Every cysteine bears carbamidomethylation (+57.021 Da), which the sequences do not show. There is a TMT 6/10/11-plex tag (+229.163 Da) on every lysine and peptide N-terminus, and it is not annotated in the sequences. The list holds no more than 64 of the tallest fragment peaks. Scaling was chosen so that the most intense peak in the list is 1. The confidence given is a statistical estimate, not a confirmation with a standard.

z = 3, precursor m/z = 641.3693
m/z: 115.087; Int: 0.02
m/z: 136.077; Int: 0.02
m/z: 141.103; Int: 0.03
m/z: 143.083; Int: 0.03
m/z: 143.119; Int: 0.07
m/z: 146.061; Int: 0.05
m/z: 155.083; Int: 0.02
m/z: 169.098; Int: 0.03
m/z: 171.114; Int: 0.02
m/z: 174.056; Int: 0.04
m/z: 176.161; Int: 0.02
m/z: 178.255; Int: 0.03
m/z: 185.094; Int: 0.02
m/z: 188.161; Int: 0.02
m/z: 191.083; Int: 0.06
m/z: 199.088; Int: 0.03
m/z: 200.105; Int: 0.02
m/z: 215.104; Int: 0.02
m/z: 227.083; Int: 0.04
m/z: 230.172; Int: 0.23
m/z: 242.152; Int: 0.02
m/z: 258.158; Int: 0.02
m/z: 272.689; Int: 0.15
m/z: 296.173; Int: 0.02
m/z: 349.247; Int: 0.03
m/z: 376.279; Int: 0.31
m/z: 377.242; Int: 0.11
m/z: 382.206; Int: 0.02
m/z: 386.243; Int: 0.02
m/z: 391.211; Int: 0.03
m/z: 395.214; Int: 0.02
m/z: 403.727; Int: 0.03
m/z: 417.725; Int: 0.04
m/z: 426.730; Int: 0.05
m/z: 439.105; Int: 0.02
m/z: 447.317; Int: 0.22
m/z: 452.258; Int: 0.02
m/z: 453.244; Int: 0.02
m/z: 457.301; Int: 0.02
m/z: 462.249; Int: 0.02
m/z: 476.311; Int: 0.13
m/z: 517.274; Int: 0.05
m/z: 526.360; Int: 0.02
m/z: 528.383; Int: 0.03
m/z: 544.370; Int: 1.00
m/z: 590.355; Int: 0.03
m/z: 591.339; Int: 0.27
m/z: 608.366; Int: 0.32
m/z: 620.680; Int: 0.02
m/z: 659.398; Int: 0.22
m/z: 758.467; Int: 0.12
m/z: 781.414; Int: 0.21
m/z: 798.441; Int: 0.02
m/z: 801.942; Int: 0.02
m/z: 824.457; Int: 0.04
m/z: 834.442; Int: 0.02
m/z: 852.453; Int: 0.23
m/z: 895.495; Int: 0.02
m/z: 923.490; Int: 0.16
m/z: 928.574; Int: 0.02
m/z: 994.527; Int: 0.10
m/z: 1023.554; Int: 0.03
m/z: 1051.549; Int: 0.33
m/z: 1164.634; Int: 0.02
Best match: FVDW(+3.99)AAAGIVDPAK
Reliability: highly likely
Other possibilities: none in contention
PTMs: oxidation to kynurenine on W4 | Calculated mass: 1921.0715 Da | Mass error: +7.6 ppm | Bond coverage: 13 of 13 | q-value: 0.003 | Species: Desulfitobacterium hafniense | Observed mass: 1921.086 Da | Stretches of unproven order: none
Labelled peaks: {"115.087": "int. AA-CO", "141.103": "int. PA-CO", "143.083": "int. AA", "143.119": "int. GI-CO", "169.098": "int. PA", "171.114": "int. GI", "200.105": "int. AAG", "215.104": "int. VD", "230.172": "whole tag", "242.152": "int. AGI", "272.689": "y3 2+", "349.247": "a1", "376.279": "y1", "377.242": "b1", "447.317": "y2", "476.311": "b2", "526.360": "y3-H2O", "544.370": "y3", "591.339": "b3", "659.398": "y4", "758.467": "y5", "781.414": "b4", "824.457": "a5", "834.442": "b5-H2O", "852.453": "b5", "895.495": "a6", "923.490": "b6", "928.574": "y7", "994.527": "b7", "1023.554": "a8", "1051.549": "b8", "1164.634": "b9"}

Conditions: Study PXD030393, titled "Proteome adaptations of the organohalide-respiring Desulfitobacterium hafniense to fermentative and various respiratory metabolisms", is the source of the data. The sample under study is from Desulfitobacterium hafniense DCB-2. Conditions of this sample: strain: DCB-2; material: cells; extract: OFF-Gel peptide fraction; fraction: 01. Enzymatic digestion was performed using trypsin. For these measurements the instrument was Orbitrap Fusion Lumos and fragmentation was done by HCD.